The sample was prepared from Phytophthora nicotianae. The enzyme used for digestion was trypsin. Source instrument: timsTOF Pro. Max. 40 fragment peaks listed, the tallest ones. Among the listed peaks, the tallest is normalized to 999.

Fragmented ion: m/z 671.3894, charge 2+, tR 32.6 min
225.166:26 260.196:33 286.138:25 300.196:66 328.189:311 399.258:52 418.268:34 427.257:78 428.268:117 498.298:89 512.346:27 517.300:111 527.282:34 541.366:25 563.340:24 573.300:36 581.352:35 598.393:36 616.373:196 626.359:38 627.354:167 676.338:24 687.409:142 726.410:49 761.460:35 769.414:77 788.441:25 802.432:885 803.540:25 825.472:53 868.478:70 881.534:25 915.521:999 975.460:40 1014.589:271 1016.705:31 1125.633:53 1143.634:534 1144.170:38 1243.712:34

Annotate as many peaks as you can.
517.300 -> y5+, 616.373 -> y6+, 687.409 -> y7+, 802.432 -> y8+, 915.521 -> y9+, 1014.589 -> y10+, 1143.634 -> y11+, 328.189 -> b3+, 427.257 -> b4+, 726.410 -> b7+, 825.472 -> b8+, 1125.633 -> y11-H2O+, 300.196 -> a3+

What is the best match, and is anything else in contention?
1) VVEVLDAVVAAEK (99%)

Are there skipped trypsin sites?
Zero missed sites.

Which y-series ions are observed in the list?
y5, y6, y7, y8, y9, y10 and y11.

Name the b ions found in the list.
b3, b4, b7 and b8.

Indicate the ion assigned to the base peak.
It is y9+ at m/z 915.521: the last 9 residues (LDAVVAAEK), charge 1+.